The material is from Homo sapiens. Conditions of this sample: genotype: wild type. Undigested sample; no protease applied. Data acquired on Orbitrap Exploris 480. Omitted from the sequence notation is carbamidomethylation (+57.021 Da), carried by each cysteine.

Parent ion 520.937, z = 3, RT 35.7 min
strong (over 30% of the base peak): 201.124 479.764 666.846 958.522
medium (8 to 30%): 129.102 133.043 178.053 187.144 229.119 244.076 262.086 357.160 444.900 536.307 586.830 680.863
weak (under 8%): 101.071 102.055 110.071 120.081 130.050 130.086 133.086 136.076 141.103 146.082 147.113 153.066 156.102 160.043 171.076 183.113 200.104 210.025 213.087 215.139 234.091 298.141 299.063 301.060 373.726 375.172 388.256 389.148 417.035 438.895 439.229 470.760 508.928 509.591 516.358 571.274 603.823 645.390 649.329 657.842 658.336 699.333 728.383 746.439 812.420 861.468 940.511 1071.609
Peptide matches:
1) DICTLPDTEKQIK | near certain, 99%
PTMs: only the fixed ones
Molecular formula: C66H113N17O24S
Calculated mass: 1559.7865 Da
From protein: Albumin (ALB, P02769)
Neutral mass: 1559.789 Da
Order not shown by the fragments: D1-I2, E9-K10, Q11-I12
Ion assignments:
101.071: Q immonium
102.055: E immonium
129.102: y1-H2O
130.086: y1-NH3
133.043: C(cam) immonium
147.113: y1
187.144: internal-TL-CO
201.124: a2
213.087: internal-PD
215.139: internal-TL
229.119: b2
234.091: internal-CT-CO
244.076: internal-CT-H2O
262.086: internal-CT
357.160: internal-ICT-H2O
373.726: y6 2+
375.172: internal-ICT
388.256: y3
389.148: b3
444.900: y11 3+
470.760: y8-H2O 2+
479.764: y8 2+
536.307: y9 2+
571.274: internal-PDTEK
586.830: y10 2+
645.390: y5
657.842: y11-H2O 2+
658.336: y11-NH3 2+
666.846: y11 2+
699.333: b12-NH3 2+
746.439: y6
861.468: y7
940.511: y8-H2O
958.522: y8
1071.609: y9